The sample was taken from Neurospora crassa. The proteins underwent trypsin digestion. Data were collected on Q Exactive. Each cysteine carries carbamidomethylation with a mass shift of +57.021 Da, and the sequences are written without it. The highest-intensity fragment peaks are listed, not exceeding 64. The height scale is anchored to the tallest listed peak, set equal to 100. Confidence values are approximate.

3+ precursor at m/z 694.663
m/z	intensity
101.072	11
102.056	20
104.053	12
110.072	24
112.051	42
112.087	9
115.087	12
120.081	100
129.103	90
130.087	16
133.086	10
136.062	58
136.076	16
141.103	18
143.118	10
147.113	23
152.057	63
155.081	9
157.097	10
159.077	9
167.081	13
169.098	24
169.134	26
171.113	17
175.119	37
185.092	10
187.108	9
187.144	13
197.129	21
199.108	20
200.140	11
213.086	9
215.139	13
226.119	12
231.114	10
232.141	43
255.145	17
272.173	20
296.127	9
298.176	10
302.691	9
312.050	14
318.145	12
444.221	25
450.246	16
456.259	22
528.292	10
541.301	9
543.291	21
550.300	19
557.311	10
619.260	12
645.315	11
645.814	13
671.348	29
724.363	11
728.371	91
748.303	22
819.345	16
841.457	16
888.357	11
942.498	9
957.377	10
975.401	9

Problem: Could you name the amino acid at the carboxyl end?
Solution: It is arginine (R).

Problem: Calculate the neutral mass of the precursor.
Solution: Multiplying (m/z − 1.00728) by 3 gives a neutral mass of 2080.967 Da.

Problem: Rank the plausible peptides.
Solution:
#1 (pyro)-QRS(ph)IAEASSFTLGGASPSPR, 0.99

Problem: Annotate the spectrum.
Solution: 101.072 is imm(Q) | 102.056 is imm(E) | 112.087 is imm(R-NH3) | 120.081 is imm(F) | 175.119 is y1 | 255.145 is y2-NH3 | 272.173 is y2 | 450.246 is b4-H3PO4 | 456.259 is y4 | 543.291 is y5 | 619.260 is b5 | 671.348 is y7 | 728.371 is y8 | 748.303 is b6 | 819.345 is b7 | 841.457 is y9 | 888.357 is b8-H2O | 942.498 is y10 | 975.401 is b9-H2O

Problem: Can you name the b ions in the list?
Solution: b5, b6 and b7.

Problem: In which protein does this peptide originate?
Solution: General amino-acid permease GAP1 (NCU05830, Q7S5L3), residues 30 to 49.

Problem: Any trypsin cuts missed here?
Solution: 1 left uncut: after R2.